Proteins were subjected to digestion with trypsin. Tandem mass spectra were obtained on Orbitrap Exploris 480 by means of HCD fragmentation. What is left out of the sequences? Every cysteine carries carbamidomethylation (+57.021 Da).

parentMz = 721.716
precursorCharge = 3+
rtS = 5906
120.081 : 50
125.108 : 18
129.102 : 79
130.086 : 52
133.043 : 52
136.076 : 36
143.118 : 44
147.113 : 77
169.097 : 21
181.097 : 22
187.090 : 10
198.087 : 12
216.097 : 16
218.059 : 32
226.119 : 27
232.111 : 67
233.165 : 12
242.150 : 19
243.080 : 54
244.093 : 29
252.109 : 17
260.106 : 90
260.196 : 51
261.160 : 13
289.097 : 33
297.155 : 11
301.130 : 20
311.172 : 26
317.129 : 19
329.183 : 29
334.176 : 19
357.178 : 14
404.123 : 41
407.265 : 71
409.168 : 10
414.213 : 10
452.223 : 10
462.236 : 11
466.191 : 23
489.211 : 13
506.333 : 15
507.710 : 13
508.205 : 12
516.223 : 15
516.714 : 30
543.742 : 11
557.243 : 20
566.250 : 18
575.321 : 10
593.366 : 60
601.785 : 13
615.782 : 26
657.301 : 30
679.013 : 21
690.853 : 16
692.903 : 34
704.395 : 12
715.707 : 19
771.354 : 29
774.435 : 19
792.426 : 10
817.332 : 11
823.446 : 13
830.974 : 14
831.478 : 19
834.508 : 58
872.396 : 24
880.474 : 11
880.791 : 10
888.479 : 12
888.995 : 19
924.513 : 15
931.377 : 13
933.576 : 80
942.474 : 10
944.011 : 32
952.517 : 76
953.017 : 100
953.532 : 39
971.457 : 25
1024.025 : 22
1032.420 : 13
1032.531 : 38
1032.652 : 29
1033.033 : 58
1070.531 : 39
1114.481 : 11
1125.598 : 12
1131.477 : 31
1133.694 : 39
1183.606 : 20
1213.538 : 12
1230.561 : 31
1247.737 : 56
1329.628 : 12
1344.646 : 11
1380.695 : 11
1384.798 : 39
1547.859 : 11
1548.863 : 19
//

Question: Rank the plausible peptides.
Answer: VCGADIYHNTVVLQSVFIK - very strong

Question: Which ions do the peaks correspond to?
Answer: imm. F = 120.081 | y1-H2O = 129.102 | y1-NH3 = 130.086 | imm. C(cam) = 133.043 | imm. Y = 136.076 | y1 = 147.113 | int. NT-H2O = 198.087 | int. NT = 216.097 | int. CG = 218.059 | a2 = 232.111 | int. FI-CO = 233.165 | int. LQ = 242.150 | int. GAD = 244.093 | int. HN = 252.109 | b2 = 260.106 | y2 = 260.196 | int. FI = 261.160 | int. CGA = 289.097 | int. YH = 301.130 | int. LQS-H2O = 311.172 | b3 = 317.129 | int. LQS = 329.183 | int. SVF = 334.176 | int. GADI = 357.178 | int. CGAD = 404.123 | y3 = 407.265 | int. IYH = 414.213 | int. HNTV = 452.223 | int. QSVF = 462.236 | y4 = 506.333 | int. YHNT = 516.223 | b10-H2O 2+ = 557.243 | b10 2+ = 566.250 | y5 = 593.366 | b11 2+ = 615.782 | y12 2+ = 692.903 | y6-NH3 = 704.395 | precursor-H2O 3+ = 715.707 | y13 2+ = 774.435 | y14 2+ = 830.974 | y14 2+ isotope = 831.478 | y7 = 834.508 | y15 2+ = 888.479 | y8 = 933.576 | y17-NH3 2+ = 944.011 | y17 2+ = 952.517 | y17 2+ isotope = 953.017 | y18-NH3 2+ = 1024.025 | y18 2+ = 1032.531 | y9 = 1032.652 | y18 2+ isotope = 1033.033 | y10 = 1133.694 | b11-NH3 = 1213.538 | b11 = 1230.561 | y11 = 1247.737 | b12 = 1329.628 | y12 = 1384.798 | y13 = 1547.859 | y13 isotope = 1548.863

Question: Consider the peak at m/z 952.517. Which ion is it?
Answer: m/z 952.517 is identified as y17 2+, representing the last 17 residues (GADIYHNTVVLQSVFIK), charge 2+.

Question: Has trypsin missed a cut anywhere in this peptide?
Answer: None.

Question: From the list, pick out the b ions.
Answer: b2, b3, b10, b11 and b12.